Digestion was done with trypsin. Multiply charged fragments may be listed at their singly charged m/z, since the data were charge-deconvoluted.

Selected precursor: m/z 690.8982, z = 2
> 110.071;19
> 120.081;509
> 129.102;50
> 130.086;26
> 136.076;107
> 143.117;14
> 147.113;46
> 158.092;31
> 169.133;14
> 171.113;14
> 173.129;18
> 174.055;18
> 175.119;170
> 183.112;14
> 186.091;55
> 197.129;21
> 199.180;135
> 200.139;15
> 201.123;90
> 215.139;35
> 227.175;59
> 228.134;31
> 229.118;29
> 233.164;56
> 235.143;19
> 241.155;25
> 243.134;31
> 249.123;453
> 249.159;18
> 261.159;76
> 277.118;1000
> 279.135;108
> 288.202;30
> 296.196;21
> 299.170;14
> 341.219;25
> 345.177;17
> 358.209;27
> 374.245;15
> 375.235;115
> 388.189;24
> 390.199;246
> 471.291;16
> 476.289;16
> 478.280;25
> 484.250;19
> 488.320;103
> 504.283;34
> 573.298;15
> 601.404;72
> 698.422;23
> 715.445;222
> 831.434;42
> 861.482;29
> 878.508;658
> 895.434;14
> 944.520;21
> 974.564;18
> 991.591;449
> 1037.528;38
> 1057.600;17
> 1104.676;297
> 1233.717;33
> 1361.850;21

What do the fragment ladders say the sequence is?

For precursor m/z 690.8982 and charge 2+: neutral mass 1379.782 Da.

y series from the C-terminal end, starting value H2O + H+ (19.018):
y1 175.119: +156.101 = R
y2 288.202: +113.083 = L/I
y3 375.235: +87.033 = S
y4 488.320: +113.085 = L/I
y5 601.404: +113.084 = L/I
y6 715.445: +114.041 = N
y7 878.508: +163.063 = Y
y8 991.591: +113.083 = L/I
y9 1104.676: +113.085 = L/I
y10 1233.717: +129.041 = E
MH+ exceeds the last y ion by 147.07, corresponding to F

b ladder from the N-terminus, baseline proton = 1.007:
b2 277.118: +276.111 = a gap that fits E + F (order open)
b3 390.199: +113.081 = L/I

FEIIYNLLSLR is the matched peptide, and its calculated mass is 1379.781 Da. The mass differences alone cannot distinguish L from I.

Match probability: 99%
Explained peaks:
| m/z | ion |
|---|---|
| 175.12 | y1 |
| 288.20 | y2 |
| 375.24 | y3 |
| 488.32 | y4 |
| 601.40 | y5 |
| 715.45 | y6 |
| 878.51 | y7 |
| 991.59 | y8 |
| 1104.68 | y9 |
| 1233.72 | y10 |
| 277.12 | b2 |
| 390.20 | b3 |
| 158.09 | y1-NH3 |
| 358.21 | y3-NH3 |
| 471.29 | y4-NH3 |
| 698.42 | y6-NH3 |
| 861.48 | y7-NH3 |
| 974.56 | y8-NH3 |
| 249.12 | a2 |
| 173.13 | internal LS-CO |
| 183.11 | internal LS-H2O |
| 199.18 | internal II-CO |
| 200.14 | internal NL-CO |
| 201.12 | internal LS |
| 215.14 | internal EI-CO |
| 227.18 | internal II |
| 228.13 | internal NL |
| 243.13 | internal EI |
| 341.22 | internal NLL |
| 504.28 | internal IIYN |
| 120.08 | imm. F |
| 136.08 | imm. Y |